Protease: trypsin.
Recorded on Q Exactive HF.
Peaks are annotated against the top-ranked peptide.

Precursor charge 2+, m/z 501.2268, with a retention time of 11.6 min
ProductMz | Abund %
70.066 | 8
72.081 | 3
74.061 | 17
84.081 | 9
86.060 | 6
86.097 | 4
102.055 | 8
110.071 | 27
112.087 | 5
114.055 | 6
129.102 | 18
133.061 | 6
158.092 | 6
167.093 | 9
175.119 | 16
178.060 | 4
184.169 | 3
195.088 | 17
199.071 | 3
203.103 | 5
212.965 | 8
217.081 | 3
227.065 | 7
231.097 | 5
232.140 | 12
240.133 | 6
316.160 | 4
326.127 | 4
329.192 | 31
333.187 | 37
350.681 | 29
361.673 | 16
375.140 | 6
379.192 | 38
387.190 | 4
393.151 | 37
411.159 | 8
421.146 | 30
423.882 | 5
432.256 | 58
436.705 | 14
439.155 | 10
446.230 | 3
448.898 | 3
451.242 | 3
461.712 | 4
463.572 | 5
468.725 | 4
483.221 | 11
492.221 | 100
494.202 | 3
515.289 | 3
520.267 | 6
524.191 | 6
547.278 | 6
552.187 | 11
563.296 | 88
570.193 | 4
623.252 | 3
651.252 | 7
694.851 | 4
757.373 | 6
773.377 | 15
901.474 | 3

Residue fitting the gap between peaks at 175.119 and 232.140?
Gap: 57.021 | Match: glycine (G) | Residue mass: 57.021

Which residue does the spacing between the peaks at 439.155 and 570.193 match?
The gap is 131.038, which matches methionine (M), residue mass 131.040.

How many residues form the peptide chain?
Residue count: 9.

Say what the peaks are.
* 175.119 = y1 +R
* 232.140 = y2 +G
* 333.187 = y3 +T
* 432.256 = y4 +V
* 563.296 = y5 +M
* 350.681 = y6²⁺ +H
* 757.373 = y7 +G
* 379.192 = y7²⁺
* 436.705 = y8²⁺ +D
* 439.155 = b4
* 570.193 = b5 +M
* 158.092 = y1-NH3
* 316.160 = y3-NH3
* 227.065 = b2-H2O
* 421.146 = b4-H2O
* 552.187 = b5-H2O
* 651.252 = b6-H2O
* 326.127 = b6-H2O²⁺
* 102.055 = a1
* 217.081 = a2
* 411.159 = a4
* 492.221 = p-H2O²⁺
* 167.093 = int. GH-CO
* 195.088 = int. GH
* 72.081 = imm V
* 74.061 = imm T
* 110.071 = imm H
* 112.087 = imm R-NH3

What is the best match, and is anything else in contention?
{"EDGHMVTGR": "very high, 99%"}